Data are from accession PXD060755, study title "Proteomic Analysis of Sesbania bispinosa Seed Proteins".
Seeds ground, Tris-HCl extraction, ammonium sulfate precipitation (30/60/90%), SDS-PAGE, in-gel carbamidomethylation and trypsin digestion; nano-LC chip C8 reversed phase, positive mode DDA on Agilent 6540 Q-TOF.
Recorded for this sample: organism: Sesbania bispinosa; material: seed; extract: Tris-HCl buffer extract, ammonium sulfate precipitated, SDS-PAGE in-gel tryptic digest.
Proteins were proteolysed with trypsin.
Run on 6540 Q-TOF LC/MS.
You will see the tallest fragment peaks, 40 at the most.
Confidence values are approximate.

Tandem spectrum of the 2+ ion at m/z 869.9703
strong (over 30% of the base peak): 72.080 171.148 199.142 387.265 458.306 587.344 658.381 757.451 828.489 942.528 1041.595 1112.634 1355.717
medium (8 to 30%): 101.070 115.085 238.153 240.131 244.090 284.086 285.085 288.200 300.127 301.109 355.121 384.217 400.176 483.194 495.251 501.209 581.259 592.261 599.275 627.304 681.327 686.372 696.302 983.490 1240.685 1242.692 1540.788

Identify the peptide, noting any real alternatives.
1. VVGQDQAVNAVAEAVLR, very high, 99%

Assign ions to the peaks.
72.080 (imm(V)) | 101.070 (imm(Q)) | 171.148 (a2) | 199.142 (b2) | 238.153 (b3-H2O) | 244.090 (int QD) | 288.200 (y2) | 301.109 (int GQD) | 384.217 (b4) | 387.265 (y3) | 400.176 (int VGQD) | 458.306 (y4) | 587.344 (y5) | 627.304 (b6) | 658.381 (y6) | 757.451 (y7) | 828.489 (y8) | 942.528 (y9) | 1041.595 (y10) | 1112.634 (y11) | 1240.685 (y12) | 1355.717 (y13) | 1540.788 (y15)

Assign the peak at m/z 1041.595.
The peak at m/z 1041.595 is y10: the last 10 residues (VNAVAEAVLR), charge 1+.

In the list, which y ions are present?
y2, y3, y4, y5, y6, y7, y8, y9, y10, y11, y12, y13 and y15.

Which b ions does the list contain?
b2, b4 and b6.